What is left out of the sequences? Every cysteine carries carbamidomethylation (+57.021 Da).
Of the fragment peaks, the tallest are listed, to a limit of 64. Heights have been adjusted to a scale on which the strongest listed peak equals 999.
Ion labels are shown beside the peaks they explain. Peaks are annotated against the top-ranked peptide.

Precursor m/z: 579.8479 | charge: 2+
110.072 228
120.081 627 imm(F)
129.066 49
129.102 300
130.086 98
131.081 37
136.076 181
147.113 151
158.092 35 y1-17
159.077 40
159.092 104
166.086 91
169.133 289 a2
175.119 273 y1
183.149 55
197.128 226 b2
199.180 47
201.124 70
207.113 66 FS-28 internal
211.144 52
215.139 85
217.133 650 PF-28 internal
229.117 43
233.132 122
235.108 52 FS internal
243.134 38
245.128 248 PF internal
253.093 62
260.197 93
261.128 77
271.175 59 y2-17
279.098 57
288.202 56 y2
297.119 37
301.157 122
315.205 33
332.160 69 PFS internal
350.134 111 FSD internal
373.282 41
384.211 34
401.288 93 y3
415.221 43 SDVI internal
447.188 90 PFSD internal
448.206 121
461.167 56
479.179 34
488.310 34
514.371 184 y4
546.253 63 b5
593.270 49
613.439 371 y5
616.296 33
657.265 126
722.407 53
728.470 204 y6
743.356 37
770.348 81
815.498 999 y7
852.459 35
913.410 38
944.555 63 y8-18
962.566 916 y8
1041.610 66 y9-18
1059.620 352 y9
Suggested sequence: VPFSDVIILR [99%]
Mods: none; Formula: C55H91N13O14; Calculated monoisotopic mass: 1157.6808 Da; Error: +0.3 ppm; Matched intensity: 67%; Bond coverage: 9 of 9

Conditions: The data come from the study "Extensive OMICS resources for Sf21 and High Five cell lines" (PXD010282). Organisms in this study: Spodoptera frugiperda and Trichoplusia ni. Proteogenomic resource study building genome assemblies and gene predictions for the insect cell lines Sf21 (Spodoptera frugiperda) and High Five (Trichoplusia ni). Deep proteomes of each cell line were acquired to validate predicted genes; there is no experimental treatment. Protease: trypsin. Fragment peaks have been charge-reduced to 1+ wherever their charge could be determined.